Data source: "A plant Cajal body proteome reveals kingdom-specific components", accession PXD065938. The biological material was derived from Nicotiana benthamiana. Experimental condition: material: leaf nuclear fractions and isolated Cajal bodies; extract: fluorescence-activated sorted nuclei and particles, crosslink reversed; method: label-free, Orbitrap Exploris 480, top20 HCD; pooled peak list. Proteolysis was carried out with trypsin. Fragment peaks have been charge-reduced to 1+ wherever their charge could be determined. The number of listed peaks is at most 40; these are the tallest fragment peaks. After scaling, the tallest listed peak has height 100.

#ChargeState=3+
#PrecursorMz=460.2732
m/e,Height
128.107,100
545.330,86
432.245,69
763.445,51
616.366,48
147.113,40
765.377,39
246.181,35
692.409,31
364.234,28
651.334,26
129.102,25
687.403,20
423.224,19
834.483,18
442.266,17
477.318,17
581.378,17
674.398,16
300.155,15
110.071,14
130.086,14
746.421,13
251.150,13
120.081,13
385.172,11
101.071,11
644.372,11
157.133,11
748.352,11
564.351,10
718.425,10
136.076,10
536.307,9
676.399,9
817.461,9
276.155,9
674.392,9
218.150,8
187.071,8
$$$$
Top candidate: LIHISQAALGEVK
ID confidence: 99%
Mods: none | Molecular formula: C62H107N17O18 | Matched intensity: 64% | Bonds covered: 9 of 12 | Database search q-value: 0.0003 | Order taken from the database: L1-H3, G10-E11
Matched peaks:
147.113: y(1)
246.181: y(2)
432.245: y(4)
545.330: y(5)
616.366: y(6)
687.403: y(7)
364.234: b(3)
477.318: b(4)
564.351: b(5)
692.409: b(6)
763.445: b(7)
834.483: b(8)
129.102: y(1)-H2O
130.086: y(1)-NH3
674.398: b(6)-H2O
746.421: b(7)-NH3
817.461: b(8)-NH3
187.071: int(GE)
251.150: int(IH)
300.155: int(LGE)
101.071: imm(Q)
110.071: imm(H)